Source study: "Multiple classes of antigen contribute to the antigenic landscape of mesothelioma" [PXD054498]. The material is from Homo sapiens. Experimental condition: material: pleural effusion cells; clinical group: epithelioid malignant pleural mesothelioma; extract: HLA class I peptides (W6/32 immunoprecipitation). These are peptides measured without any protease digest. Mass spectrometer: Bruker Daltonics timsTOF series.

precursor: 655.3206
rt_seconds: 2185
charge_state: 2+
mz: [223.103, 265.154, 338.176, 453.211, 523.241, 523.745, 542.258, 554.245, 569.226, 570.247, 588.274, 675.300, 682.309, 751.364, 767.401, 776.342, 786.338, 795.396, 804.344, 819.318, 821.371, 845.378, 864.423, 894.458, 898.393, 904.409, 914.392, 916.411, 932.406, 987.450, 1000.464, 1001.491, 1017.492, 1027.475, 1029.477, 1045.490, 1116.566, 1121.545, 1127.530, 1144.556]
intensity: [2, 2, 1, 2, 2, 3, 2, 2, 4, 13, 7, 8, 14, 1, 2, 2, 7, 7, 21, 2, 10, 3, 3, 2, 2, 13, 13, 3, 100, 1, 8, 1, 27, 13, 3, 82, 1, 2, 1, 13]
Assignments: 265.154 = y2 +VF, 588.274 = b5, 675.300 = b6 +S, 804.344 = b7 +E, 932.406 = b8 +Q, 1045.490 = b9 +L, 523.241 = b9++, 1144.556 = b10 +V, 786.338 = b7-H2O, 914.392 = b8-H2O, 1027.475 = b9-H2O, 1127.530 = b10-NH3, 223.103 = a2, 776.342 = a7, 904.409 = a8, 1017.492 = a9, 1116.566 = a10, 338.176 = int(LSH)
Ranked matches:
1) SYLSHSEQLVF | 99%
Modified residues: none | Molecular formula: C60H88N14O19 | Theoretical neutral mass: 1308.6350 Da | Mass error: -6.4 ppm | Share of listed intensity explained: 78% | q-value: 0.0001 | Protein match: Transmembrane protein 106A (TMEM106A, Q96A25) | Neutral mass: 1308.627 Da | Residues the ladder does not order: S1-H5